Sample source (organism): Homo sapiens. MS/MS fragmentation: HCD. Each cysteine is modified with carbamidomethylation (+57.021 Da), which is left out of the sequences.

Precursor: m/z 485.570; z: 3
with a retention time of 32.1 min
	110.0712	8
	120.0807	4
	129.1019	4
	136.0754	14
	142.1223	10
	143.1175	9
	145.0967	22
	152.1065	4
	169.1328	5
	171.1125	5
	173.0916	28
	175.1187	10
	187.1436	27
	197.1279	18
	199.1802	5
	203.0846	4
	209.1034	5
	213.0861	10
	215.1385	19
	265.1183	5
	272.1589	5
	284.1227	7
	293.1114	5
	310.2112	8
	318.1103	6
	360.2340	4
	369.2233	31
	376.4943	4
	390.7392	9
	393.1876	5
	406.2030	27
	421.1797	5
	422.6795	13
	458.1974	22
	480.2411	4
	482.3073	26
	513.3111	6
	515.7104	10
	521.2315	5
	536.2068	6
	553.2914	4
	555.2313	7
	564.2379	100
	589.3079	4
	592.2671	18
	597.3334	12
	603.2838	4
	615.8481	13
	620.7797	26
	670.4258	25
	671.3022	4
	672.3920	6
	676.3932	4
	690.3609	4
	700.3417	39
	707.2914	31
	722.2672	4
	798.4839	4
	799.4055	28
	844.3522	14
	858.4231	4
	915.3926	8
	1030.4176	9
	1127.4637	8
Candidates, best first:
- LTLPDAHDADSGSR (strong)
PTMs: none; Calculated mass: 1453.6797 Da; Explained intensity: 54%; Bond coverage: 11 of 13; Source protein: Tetratricopeptide repeat protein 7A (TTC7A, Q9ULT0); Residues: 662-675; Precursor neutral mass: 1453.688 Da; Residues whose order the peaks leave open: S11-S13
Peak annotations: y(1) = 175.12 | y(4) = 406.20 | y(5) = 521.23 | y(6) = 592.27 | y(7) = 707.29 | y(8) = 844.35 | y(8)^2 = 422.68 | y(9) = 915.39 | y(9)^2 = 458.20 | y(10) = 1030.42 | y(10)^2 = 515.71 | y(11) = 1127.46 | y(11)^2 = 564.24 | y(11)^3 = 376.49 | y(12)^2 = 620.78 | y(13)^2 = 671.30 | b(2) = 215.14 | y(11)-H2O^2 = 555.23 | b(2)-H2O = 197.13 | b(3)-H2O = 310.21 | a(2) = 187.14 | int. AH = 209.10 | int. PD = 213.09 | int. PDA = 284.12 | int. PDAH = 421.18 | int. PDAHD = 536.21 | imm. H = 110.07